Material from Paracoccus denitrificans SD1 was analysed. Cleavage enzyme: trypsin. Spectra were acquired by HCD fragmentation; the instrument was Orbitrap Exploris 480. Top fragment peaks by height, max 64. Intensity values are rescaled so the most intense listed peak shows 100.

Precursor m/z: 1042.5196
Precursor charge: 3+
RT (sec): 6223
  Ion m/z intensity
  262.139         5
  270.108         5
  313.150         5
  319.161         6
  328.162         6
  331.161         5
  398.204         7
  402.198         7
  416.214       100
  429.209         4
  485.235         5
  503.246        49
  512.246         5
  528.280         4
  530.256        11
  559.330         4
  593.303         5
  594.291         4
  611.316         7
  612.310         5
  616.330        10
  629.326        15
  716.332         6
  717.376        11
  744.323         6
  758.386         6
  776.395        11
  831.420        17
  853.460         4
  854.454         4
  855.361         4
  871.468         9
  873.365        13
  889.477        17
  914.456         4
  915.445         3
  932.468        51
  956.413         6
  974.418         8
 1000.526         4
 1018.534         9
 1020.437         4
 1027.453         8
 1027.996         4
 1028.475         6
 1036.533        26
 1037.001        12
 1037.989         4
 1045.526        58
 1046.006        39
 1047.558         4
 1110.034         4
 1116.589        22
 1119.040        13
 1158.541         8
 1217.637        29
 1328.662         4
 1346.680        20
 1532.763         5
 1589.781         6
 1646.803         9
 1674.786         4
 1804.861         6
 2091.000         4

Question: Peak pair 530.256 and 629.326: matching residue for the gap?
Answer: The interval measures 99.070 and matches valine (V), residue mass 99.068.

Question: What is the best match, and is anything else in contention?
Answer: TTQAQVFLFPSTGTGGWETAITNTLSPGDK
Match confidence: high, 99%

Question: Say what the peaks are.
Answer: 262.139 y2; 270.108 int PGD; 313.150 b3-H2O; 319.161 y3; 328.162 int QAQ; 331.161 b3; 398.204 y4-H2O; 402.198 b4; 416.214 y4; 429.209 int TQAQ; 485.235 y5-H2O; 503.246 y5; 512.246 b5-H2O; 530.256 b5; 611.316 b6-H2O; 616.330 y6; 629.326 b6; 717.376 y7; 758.386 b7-H2O; 776.395 b7; 831.420 y8; 871.468 b8-H2O; 889.477 b8; 914.456 y9-H2O; 915.445 y9-NH3; 932.468 y9; 1018.534 b9-H2O; 1037.001 y21-NH3 2+; 1110.034 y22-H2O 2+; 1116.589 y11; 1119.040 y22 2+; 1217.637 y12; 1328.662 y13-H2O; 1346.680 y13; 1532.763 y14; 1589.781 y15; 1646.803 y16; 1804.861 y18

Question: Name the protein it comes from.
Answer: L-aspartate--glyoxylate aminotransferase (bhcA, A1B8Z3), residues 52 to 81.

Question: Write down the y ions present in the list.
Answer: y2, y3, y4, y5, y6, y7, y8, y9, y11, y12, y13, y14, y15, y16, y18 and y22.

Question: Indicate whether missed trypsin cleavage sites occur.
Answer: None.